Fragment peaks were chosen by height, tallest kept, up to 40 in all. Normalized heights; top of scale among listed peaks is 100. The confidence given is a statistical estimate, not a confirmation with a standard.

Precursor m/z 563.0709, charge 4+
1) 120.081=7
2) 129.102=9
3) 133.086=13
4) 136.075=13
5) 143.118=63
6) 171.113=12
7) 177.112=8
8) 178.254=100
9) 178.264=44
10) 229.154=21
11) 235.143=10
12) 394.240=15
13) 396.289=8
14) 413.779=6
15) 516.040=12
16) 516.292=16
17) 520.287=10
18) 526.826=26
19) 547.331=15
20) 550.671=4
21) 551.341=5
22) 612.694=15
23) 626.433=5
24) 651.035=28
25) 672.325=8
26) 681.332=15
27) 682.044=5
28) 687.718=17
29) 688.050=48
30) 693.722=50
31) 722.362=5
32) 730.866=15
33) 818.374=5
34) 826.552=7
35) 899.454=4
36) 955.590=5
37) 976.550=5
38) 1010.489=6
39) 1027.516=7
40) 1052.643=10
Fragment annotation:
a2 143.12
b2 171.11
y2 229.15
y7 2+ 413.78
y9 2+ 526.83
y14 3+ 550.67
y16 3+ 612.69
y5 626.43
y17 3+ 651.04
y18 3+ 693.72
y7 826.55
y8 955.59
y9 1052.64
Ranked matches:
* GIQDGEQRISLPESLKRIPI, 90%
Mods: none
Formula: C98H169N29O31
Backbone bonds with an ion: 9 of 19
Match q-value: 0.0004
Protein match: Complement C3 (C3, P01024)
Residues: 274-293
Species: Homo sapiens
Precursor neutral mass: 2248.254 Da

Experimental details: Sample: Homo sapiens. Sample conditions: material: brain tumor tissue; clinical group: medulloblastoma; extract: HLA class II immunoprecipitation (Tü39 and L243). Note that the peptides were measured with no protease digestion. Spectra were recorded on Orbitrap Fusion Lumos using HCD fragmentation.